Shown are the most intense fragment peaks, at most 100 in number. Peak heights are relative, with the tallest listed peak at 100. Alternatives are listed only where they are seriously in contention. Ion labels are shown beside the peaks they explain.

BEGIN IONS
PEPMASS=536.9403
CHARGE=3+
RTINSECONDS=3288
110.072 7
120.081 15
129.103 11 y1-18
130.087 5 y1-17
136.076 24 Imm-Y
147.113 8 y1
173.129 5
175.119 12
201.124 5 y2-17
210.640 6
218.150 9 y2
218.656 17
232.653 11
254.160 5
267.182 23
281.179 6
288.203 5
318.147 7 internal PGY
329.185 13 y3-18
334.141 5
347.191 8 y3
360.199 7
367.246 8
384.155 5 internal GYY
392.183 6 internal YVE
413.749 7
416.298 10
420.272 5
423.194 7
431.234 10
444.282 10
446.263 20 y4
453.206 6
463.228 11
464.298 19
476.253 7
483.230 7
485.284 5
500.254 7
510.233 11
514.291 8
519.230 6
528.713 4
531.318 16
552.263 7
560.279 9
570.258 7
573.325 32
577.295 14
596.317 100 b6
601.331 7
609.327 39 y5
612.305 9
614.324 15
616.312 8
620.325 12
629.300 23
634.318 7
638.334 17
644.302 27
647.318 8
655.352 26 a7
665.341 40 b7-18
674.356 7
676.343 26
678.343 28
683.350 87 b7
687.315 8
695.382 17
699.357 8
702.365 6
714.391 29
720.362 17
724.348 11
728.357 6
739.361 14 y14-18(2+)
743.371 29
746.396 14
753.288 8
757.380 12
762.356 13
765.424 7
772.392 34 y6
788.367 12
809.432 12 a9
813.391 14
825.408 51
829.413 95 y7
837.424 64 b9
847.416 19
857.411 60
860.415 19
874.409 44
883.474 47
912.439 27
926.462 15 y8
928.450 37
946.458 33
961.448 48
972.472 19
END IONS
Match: LGRPGDSPGYYVEAK (prob. 99%)
Mods: none
Chemical formula: C72H109N19O23
Monoisotopic mass: 1607.7944 Da
Backbone bonds with an ion: 9 of 14
Protein match: Transmembrane protein (BN1205_058510, B9Q3N8)
Taxon: Toxoplasma gondii
Order not shown by the fragments: L1-D6

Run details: Organisms in this study: Homo sapiens and Toxoplasma gondii RH. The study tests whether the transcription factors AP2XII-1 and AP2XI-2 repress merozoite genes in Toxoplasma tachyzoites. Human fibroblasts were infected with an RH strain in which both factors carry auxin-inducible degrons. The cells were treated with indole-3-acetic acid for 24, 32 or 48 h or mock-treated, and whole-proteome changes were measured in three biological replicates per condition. Recorded for this sample: strain: RH AP2XII-1 mAID / AP2XI-2 mAID; material: infected human foreskin fibroblast cells; genotype: AP2XII-1 and AP2XI-2 conditional double knockdown (auxin-inducible degron); treatment: indole-3-acetic acid (AP2 depletion); time: 48 h; medium: DMEM with 10% fetal bovine serum. The protease here was trypsin. Which instrument? Q Exactive HF.